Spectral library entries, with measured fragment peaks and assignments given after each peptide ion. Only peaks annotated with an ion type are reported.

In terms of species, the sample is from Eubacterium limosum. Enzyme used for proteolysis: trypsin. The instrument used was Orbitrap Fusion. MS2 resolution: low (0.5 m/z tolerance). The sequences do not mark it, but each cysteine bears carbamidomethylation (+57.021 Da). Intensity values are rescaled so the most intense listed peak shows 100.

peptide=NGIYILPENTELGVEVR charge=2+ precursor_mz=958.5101
403.32 4 y3
448.29 10 b4
544.37 13 b5-NH3
656.39 7 b6-H2O
657.51 18 b6-NH3
658.46 7 b6-NH3 iso1
674.51 20 b6
675.42 10 b6 iso1
816.87 16 y14++
1242.75 100 y11
1243.70 60 y11 iso1
1340.69 6 b12-NH3
1355.85 32 y12
1356.83 19 y12 iso1
1357.82 11 b12
1468.98 9 y13
1469.86 5 y13 iso1
1631.99 13 y14
Confidence: 0.99

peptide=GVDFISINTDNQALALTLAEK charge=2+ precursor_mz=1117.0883
732.60 11 b7
858.47 22 y8
1108.09 15 p-H2O++
1286.78 48 y12
1470.77 10 b14-H2O
1488.98 26 b14
1489.89 18 b14 iso1
1501.84 100 y14
1614.83 36 y15
1615.93 11 y15 iso1
1654.82 12 b16-H2O
1673.01 8 b16
1702.14 18 y16
1773.95 17 b17
1887.10 38 b18
Confidence: 0.99